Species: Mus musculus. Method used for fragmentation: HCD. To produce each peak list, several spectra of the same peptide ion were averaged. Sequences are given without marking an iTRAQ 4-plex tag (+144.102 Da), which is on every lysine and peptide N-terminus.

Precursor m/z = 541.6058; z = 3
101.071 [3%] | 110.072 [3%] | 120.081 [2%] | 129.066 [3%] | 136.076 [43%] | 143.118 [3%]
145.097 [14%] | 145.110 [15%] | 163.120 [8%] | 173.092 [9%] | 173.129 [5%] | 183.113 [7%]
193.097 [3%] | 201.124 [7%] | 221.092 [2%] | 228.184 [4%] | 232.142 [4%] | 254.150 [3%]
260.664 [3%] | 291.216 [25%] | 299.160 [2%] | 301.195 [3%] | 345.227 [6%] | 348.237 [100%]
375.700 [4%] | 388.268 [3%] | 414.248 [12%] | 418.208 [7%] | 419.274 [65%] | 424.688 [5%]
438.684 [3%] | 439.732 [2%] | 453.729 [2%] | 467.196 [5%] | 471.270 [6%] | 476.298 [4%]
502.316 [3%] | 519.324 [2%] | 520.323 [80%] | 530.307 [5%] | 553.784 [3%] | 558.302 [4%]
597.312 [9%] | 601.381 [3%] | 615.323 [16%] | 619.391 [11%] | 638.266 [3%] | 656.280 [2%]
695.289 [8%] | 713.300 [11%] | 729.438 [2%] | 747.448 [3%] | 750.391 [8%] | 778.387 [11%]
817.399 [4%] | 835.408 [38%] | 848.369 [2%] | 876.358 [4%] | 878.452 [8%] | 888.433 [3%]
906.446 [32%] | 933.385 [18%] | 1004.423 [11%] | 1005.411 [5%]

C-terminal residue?
Lysine, written K.

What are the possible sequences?
SLS[Phospho]GSGYGAVTAGK [high] or SLSGS[Phospho]GYGAVTAGK [very low]

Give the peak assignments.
{"y_1": 291.216, "y_2": 348.237, "y_3": 419.274, "y_4": 520.323, "y_4²⁺": 260.664, "y_5": 619.391, "y_7": 747.448, "b_1": 232.142, "b_2": 345.227, "b_5": 656.280, "b_6": 713.300, "b_7": 876.358, "b_8": 933.385, "b_9": 1004.423, "y_4-H2O": 502.316, "y_5-H2O": 601.381, "y_5-H2O²⁺": 301.195, "y_7-H2O": 729.438, "b_3-H3PO4": 414.248, "b_4-H3PO4": 471.270, "b_5-H3PO4": 558.302, "b_5-H2O": 638.266, "b_6-H3PO4": 615.323, "b_6-H2O": 695.289, "b_7-H3PO4": 778.387, "b_8-H3PO4": 835.408, "b_9-H3PO4": 906.446, "a_7": 848.369, "int(GA-CO)": 101.071, "int(GA)": 129.066, "int(TA-CO)": 145.097, "int(TA)": 173.092, "int(VT-CO)": 173.129, "int(VT-H2O)": 183.113, "int(GY-CO)": 193.097, "int(VT)": 201.124, "int(GY)": 221.092, "immonium Y": 136.076, "tag ion": 145.110, "b_9+i": 1005.411}